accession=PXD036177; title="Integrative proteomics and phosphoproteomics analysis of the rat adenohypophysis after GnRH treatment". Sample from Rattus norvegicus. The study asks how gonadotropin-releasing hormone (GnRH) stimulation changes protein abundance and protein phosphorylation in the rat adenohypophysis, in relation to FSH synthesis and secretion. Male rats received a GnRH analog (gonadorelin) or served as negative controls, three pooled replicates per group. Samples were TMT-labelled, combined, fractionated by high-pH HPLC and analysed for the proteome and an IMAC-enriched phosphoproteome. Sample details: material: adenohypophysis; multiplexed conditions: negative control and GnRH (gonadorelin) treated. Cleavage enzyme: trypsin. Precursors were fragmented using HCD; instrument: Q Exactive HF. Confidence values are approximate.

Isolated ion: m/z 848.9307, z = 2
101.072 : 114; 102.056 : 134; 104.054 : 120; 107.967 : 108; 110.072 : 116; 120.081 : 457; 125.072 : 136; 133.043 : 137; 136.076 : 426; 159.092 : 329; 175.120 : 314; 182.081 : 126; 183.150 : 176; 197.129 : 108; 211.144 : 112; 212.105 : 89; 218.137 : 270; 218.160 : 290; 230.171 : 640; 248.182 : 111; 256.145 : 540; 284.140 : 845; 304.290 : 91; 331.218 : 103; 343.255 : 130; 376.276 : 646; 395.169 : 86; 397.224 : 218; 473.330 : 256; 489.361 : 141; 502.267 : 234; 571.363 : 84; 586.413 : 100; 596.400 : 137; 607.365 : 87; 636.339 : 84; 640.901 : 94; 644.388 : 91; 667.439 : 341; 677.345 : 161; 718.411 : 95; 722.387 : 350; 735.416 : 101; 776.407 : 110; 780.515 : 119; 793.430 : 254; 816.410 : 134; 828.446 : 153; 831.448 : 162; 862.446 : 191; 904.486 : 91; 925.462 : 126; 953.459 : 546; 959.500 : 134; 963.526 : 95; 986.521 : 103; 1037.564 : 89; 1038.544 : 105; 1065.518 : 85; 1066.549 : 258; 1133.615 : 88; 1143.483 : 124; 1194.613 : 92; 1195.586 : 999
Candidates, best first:
1) [+229.1629]-TLYDAC[+57.0215]IEPWLS (99%)
Bond coverage: 7 of 11
From protein: Lysosomal thioesterase PPT2 (Ppt2, O70489)
Taxon: Rattus norvegicus
Neutral mass: 1695.847 Da
Order not shown by the fragments: L2-Y3, P9-S12
Fragment assignments:
* 502.267 = y4
* 331.218 = b1
* 607.365 = b3
* 722.387 = b4
* 793.430 = b5
* 953.459 = b6
* 1066.549 = b7
* 1195.586 = b8
* 925.462 = a6
* 1038.544 = a7
* 397.224 = int(PWL)
* 102.056 = imm E
* 133.043 = imm C(cam)
* 136.076 = imm Y
* 159.092 = imm W
* 230.171 = whole tag